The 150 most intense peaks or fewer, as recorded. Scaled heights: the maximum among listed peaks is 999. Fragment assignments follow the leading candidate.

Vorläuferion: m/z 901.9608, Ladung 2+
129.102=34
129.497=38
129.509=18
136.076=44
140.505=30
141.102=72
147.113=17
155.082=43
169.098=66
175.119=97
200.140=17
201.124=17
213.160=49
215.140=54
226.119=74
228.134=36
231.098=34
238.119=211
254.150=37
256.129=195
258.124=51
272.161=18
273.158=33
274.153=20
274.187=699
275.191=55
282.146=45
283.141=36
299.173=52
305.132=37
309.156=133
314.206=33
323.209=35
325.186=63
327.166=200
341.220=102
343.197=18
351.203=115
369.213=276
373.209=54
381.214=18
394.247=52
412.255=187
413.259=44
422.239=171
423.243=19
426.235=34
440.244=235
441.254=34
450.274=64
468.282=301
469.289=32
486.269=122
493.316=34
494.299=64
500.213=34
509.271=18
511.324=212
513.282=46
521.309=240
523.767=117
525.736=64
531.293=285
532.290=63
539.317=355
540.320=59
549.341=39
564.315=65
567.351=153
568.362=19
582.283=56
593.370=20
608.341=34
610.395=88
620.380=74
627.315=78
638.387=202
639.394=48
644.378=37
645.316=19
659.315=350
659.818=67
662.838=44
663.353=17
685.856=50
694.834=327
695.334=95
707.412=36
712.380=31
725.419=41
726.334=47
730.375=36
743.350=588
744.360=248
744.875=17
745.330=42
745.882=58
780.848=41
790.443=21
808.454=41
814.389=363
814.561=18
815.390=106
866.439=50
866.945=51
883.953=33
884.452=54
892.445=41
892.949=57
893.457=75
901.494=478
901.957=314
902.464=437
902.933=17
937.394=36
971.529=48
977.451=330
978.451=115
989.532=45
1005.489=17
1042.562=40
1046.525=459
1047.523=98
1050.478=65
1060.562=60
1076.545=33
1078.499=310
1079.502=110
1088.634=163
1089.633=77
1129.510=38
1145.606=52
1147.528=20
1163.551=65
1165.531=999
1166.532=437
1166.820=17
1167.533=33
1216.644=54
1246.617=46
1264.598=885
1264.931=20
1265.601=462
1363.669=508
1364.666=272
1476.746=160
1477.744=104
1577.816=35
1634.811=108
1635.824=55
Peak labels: 136.076 imm Y, 141.102 a2, 155.082 int. PG, 169.098 b2, 175.119 y1, 213.160 int. LV, 215.140 int. TL, 226.119 b3, 238.119 int. PGT-H2O, 254.150 int. GTL-H2O, 256.129 int. PGT, 272.161 int. GTL, 274.187 y2, 275.191 y2 13C, 299.173 a4, 309.156 b4-H2O, 314.206 int. TLV, 327.166 b4, 369.213 int. PGTL, 422.239 b5-H2O, 423.243 b5-H2O 13C, 468.282 int. PGTLV, 469.289 int. PGTLV 13C, 486.269 y4, 511.324 a6, 521.309 b6-H2O, 539.317 b6, 540.320 b6 13C, 567.351 int. PGTLVV, 610.395 a7, 620.380 b7-H2O, 638.387 b7, 639.394 b7 13C, 707.412 b8-H2O, 725.419 b8, 743.350 y6, 744.360 y6 13C, 808.454 b9-H2O, 814.389 y7, 815.390 y7 13C, 866.439 y16(2+), 866.945 y16(2+) 13C, 892.949 precursor-H2O(2+), 893.457 precursor-H2O(2+) 13C, 901.957 precursor(2+), 902.464 precursor(2+) 13C, 977.451 y8, 978.451 y8 13C, 989.532 b10, 1042.562 b11-H2O, 1060.562 b11, 1078.499 y9, 1079.502 y9 13C, 1147.528 y10-H2O, 1165.531 y10, 1166.532 y10 13C, 1167.533 y10 13C2, 1264.598 y11, 1265.601 y11 13C, 1363.669 y12, 1364.666 y12 13C, 1476.746 y13, 1477.744 y13 13C, 1634.811 y15, 1635.824 y15 13C
ID: APGTLVVSTYAPC(+57.02)PDVR (confident)
Calculated mass: 1801.9033 Da
Precursor error: +2.1 ppm
Bond coverage: 14 of 16
Taxon: Psylliodes chrysocephalus
Residues whose order the peaks leave open: P12-C13, P14-D15

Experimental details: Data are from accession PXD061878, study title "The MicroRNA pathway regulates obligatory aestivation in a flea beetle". Source species: Psylliodes chrysocephalus. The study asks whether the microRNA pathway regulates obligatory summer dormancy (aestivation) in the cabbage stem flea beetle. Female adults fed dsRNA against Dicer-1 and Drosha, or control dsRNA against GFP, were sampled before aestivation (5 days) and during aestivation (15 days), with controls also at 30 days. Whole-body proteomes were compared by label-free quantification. Digestion: trypsin. Fragment spectra were generated by HCD and measured on Q Exactive.